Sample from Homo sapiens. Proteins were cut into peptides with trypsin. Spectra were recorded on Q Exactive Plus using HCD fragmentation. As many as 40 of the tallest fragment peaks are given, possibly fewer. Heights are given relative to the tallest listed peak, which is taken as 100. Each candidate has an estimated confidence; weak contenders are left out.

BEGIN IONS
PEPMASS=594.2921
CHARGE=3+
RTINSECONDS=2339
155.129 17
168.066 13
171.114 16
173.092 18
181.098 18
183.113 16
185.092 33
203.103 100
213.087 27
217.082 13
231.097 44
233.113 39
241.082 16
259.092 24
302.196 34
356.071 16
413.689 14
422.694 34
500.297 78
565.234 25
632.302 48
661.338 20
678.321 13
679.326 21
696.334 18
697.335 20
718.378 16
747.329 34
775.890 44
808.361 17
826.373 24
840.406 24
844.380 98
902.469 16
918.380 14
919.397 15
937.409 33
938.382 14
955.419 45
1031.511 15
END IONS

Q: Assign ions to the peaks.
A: 155.13 -> y1 +K(+8), 302.20 -> y2 +F, 500.30 -> y4 +PT, 902.47 -> y8, 1031.51 -> y9 +E, 718.38 -> y13++, 775.89 -> y14++ +D, 840.41 -> y15++ +E, 231.10 -> b2 +TE, 213.09 -> b2-H2O, 203.10 -> a2

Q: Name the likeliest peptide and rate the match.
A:
* TEDNGPK(+8)EDSSLPTFK(+8) | very strong, 99%